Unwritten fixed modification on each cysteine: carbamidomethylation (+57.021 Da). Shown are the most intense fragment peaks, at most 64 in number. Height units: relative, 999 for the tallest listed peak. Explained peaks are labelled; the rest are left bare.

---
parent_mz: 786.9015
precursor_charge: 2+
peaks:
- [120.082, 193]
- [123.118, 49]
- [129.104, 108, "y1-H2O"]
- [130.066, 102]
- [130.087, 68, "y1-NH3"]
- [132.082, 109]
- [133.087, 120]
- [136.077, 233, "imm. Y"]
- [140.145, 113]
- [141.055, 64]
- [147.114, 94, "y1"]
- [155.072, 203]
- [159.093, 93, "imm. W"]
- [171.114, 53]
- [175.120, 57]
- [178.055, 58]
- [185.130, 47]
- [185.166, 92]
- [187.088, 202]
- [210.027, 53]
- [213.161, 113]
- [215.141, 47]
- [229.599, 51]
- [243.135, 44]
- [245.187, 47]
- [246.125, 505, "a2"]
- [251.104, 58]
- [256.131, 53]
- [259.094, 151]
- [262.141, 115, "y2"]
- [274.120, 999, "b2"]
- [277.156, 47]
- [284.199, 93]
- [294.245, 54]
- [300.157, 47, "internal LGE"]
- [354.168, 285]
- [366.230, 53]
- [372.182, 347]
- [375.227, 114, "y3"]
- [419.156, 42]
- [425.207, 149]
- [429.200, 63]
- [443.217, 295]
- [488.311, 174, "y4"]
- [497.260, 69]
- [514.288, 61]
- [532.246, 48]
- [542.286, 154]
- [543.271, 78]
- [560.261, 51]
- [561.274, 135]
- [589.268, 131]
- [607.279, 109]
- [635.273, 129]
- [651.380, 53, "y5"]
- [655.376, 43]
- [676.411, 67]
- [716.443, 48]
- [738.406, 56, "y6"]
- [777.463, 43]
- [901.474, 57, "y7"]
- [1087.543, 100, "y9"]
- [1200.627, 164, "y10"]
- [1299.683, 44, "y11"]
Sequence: SWVLGEYSYLLDK (confident)
Modifications: none
Precursor mass error: +0.8 ppm
Explained intensity: 39%
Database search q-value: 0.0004
Organism: Homo sapiens

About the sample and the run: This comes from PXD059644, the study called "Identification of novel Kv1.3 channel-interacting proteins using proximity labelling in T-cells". The sample under study is from Homo sapiens. Conditions of this sample: strain: Jurkat clone E6-1; material: cells; medium: RPMI-1640 with 10% FBS. Proteins were subjected to digestion with trypsin. Spectrometer: Q Exactive. Note that fragments of known charge are reported as if singly charged.